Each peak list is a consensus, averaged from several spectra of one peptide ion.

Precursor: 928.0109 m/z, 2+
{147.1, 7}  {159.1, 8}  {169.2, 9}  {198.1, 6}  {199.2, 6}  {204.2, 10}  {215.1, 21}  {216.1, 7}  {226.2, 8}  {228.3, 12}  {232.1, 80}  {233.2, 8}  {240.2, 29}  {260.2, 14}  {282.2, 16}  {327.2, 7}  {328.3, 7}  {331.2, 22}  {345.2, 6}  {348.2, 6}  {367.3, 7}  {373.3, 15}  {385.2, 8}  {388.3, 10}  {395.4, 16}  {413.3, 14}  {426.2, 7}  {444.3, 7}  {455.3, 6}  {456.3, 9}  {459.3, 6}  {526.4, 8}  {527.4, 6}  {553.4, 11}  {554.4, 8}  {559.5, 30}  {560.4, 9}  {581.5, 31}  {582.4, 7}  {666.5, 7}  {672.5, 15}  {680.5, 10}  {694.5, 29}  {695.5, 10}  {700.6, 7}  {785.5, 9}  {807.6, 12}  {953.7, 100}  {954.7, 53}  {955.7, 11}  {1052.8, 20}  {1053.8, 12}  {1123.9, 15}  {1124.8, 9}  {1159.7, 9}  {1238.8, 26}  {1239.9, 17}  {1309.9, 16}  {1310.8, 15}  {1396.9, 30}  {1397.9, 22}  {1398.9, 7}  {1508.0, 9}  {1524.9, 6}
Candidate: AC[+57.0215]VQSADAVPALLWLLK
Confidence: secure, 99%
PTMs: carbamidomethylation on C2; Theoretical neutral mass: 1854.0073 Da; Share of listed intensity explained: 59%; Order taken from the database: A1-C2, P10-A11
Fragment assignments: 147.1 = y1; 159.1 = immonium W; 204.2 = a2; 232.1 = b2; 260.2 = y2; 331.2 = b3; 373.3 = y3; 459.3 = b4; 559.5 = y4; 560.4 = y4 isotope; 672.5 = y5; 785.5 = y6; 953.7 = y8; 954.7 = y8 isotope; 1052.8 = y9; 1053.8 = y9 isotope; 1123.9 = y10; 1124.8 = y10 isotope; 1238.8 = y11; 1239.9 = y11 isotope; 1309.9 = y12; 1310.8 = y12 isotope; 1396.9 = y13; 1397.9 = y13 isotope; 1508.0 = y14-NH3; 1524.9 = y14

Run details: Source species: Zea mays. Note that fragmentation was by HCD. Low-resolution MS/MS; allow 0.5 m/z on fragment masses.